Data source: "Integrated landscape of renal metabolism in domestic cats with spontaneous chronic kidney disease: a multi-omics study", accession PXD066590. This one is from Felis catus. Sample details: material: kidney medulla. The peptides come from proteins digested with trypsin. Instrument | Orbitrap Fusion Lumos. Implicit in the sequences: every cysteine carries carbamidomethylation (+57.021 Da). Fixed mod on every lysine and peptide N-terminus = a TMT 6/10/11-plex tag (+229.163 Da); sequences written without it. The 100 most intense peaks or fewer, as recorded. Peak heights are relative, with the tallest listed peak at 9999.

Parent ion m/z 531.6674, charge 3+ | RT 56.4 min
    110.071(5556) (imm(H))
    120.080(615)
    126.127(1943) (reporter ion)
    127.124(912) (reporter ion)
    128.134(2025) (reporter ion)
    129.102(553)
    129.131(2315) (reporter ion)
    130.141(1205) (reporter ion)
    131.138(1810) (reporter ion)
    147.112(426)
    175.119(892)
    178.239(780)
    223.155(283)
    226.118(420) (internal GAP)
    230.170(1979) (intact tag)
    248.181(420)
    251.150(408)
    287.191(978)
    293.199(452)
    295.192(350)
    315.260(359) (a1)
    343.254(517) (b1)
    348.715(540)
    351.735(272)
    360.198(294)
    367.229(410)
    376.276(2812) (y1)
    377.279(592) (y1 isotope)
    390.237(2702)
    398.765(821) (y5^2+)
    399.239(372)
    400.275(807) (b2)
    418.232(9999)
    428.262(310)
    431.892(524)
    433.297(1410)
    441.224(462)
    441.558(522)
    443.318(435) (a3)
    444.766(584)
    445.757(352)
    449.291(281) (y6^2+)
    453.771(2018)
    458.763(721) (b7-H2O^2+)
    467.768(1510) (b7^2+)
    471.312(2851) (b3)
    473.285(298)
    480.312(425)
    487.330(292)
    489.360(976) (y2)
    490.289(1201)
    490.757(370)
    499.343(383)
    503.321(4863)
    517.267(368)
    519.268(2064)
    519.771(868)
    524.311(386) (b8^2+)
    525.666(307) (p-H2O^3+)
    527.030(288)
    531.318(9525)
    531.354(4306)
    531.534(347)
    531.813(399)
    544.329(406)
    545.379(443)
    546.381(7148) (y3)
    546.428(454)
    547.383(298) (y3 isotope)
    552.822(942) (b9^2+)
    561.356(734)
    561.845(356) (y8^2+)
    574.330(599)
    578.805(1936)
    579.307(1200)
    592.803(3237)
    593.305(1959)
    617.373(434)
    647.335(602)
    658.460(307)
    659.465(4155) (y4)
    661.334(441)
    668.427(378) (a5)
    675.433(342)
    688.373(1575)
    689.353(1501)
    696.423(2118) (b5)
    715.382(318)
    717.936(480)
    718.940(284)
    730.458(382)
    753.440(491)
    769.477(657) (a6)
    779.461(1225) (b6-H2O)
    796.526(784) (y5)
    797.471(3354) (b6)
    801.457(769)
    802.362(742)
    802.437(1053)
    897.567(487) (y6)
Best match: LGAPQTHLGLK
Assignment confidence: confident
Also possible: -
Molecular formula: C67[13C]8H127N17[15N]2O18
Calculated mass: 1591.9816 Da
Explained intensity: 42%
Observed mass: 1591.980 Da
Residues whose order the peaks leave open: P4-Q5